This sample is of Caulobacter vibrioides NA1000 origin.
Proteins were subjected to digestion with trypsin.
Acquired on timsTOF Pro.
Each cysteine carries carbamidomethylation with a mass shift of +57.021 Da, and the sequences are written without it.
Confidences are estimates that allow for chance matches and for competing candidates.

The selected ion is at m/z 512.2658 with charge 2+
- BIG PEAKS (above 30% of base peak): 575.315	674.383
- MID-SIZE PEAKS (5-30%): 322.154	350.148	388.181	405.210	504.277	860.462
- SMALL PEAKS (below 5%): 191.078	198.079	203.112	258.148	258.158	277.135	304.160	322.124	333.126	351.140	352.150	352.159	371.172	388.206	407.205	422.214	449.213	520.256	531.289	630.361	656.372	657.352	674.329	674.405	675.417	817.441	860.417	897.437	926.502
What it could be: {"YWVAVTER": "almost certain"}
PTMs: none
Calculated monoisotopic mass: 1022.5185 Da
Explained intensity: 87%
Backbone bonds with an ion: 6 of 7
Protein: Tat pathway signal sequence domain protein (CCNA_03909, A0A0H3ID02)
Protein positions: 137-144
Protein's organism: Caulobacter vibrioides
Explained peaks: y_6 at 674.38 | y_5 at 575.32 | a_2 at 322.15 | y_4 at 504.28 | b_2 at 350.15 | y_7 at 860.46 | y_3 at 405.21 | y_3-NH3 at 388.18 | y_6-H2O at 656.37 | y_6-NH3 at 657.35 | b_3 at 449.21 | b_4 at 520.26 | y_2 at 304.16